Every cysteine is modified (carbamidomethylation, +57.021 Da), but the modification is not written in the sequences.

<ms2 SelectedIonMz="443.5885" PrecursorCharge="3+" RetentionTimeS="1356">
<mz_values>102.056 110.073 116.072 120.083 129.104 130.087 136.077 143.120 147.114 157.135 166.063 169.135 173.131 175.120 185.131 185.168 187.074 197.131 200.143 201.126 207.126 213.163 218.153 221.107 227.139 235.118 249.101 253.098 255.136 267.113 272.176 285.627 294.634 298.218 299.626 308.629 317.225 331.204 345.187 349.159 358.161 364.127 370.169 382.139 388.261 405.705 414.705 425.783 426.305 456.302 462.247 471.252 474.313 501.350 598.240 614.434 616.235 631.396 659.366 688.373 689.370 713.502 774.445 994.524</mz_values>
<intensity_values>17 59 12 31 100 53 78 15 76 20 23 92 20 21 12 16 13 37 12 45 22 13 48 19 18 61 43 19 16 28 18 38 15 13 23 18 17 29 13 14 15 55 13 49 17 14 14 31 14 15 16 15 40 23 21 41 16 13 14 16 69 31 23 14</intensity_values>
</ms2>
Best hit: EHDPHVLLAVAK
Estimated probability: 0.99
Not ruled out: none
Theoretical neutral mass: 1327.7248 Da | Precursor error: +14.2 ppm | Bonds covered: 10 of 11 | Protein match: Pre-mRNA-processing factor 6 (PRPF6, O94906) | Residues: 838-849 | Observed mass: 1327.744 Da
Labelled peaks:
- 102.056: a1
- 110.073: immonium H
- 129.104: y1-H2O
- 130.087: y1-NH3
- 147.114: y1
- 157.135: internal LA-CO
- 185.131: internal LA
- 185.168: internal VL-CO
- 200.143: y2-H2O
- 201.126: y2-NH3
- 213.163: internal VL
- 218.153: y2
- 249.101: b2-H2O
- 253.098: internal HD
- 267.113: b2
- 298.218: internal LLA
- 299.626: b5-H2O++
- 308.629: b5++
- 317.225: y3
- 349.159: b6-H2O++
- 358.161: b6++
- 364.127: b3-H2O
- 382.139: b3
- 388.261: y4
- 405.705: b7-H2O++
- 414.705: b7++
- 425.783: y8++
- 462.247: b8-H2O++
- 471.252: b8++
- 474.313: y9++
- 501.350: y5
- 598.240: b5-H2O
- 614.434: y6
- 631.396: internal PHVLLA
- 713.502: y7
- 994.524: b9-H2O

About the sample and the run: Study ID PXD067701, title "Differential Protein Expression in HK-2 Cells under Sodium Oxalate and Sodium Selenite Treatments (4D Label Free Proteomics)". The sample analysed here came from Homo sapiens. The proteins were cleaved with trypsin. Measured on Q Exactive (HCD).